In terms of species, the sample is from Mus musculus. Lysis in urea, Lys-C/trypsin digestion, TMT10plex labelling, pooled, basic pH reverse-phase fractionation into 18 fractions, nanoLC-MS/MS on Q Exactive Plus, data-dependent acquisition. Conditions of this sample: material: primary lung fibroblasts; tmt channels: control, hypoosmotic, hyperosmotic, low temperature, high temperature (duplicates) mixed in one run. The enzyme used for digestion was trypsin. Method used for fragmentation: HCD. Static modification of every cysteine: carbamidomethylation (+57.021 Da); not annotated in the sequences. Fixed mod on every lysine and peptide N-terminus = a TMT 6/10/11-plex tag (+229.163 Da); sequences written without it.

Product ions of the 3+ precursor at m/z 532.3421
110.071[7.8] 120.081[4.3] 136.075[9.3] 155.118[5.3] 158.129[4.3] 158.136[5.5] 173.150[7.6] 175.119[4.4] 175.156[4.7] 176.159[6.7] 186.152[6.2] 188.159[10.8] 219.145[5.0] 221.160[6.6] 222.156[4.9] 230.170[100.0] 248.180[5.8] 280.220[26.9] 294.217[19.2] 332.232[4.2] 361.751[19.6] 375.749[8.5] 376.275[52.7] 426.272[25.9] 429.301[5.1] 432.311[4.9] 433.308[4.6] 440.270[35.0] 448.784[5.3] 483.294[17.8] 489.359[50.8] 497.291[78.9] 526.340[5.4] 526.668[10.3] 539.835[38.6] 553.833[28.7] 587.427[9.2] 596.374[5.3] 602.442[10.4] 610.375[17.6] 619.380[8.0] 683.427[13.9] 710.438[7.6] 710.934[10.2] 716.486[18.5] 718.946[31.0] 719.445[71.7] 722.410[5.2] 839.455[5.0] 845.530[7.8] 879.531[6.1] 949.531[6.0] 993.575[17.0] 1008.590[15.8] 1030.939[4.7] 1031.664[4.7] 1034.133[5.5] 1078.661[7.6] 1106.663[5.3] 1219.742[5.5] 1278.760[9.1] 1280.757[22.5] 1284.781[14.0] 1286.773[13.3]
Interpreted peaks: 230.170 = cleaved tag, 497.291 = b(4)^2+, 376.275 = y(1), 489.359 = y(2), 440.270 = b(3)^2+, 553.833 = b(5)^2+, 294.217 = b(1)^2+, 716.486 = y(4), 610.375 = b(6)^2+, 993.575 = b(4), 1008.590 = y(6), 602.442 = y(3), 526.668 = parent-NH3^3+, 136.075 = imm(Y), 587.427 = b(1), 375.749 = b(2)^2+, 845.530 = y(5), 1078.661 = a(5), 879.531 = b(3), 1219.742 = b(6), 526.340 = parent-H2O^3+, 1106.663 = b(5)
Sequences that fit:
* KYENILK (99%)
Monoisotopic mass: 1594.0063 Da
Mass error: -1.1 ppm
Matched intensity: 52%
Bond coverage: 6 of 6
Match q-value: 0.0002
Observed mass: 1594.004 Da
Order not fixed by the main ion series: none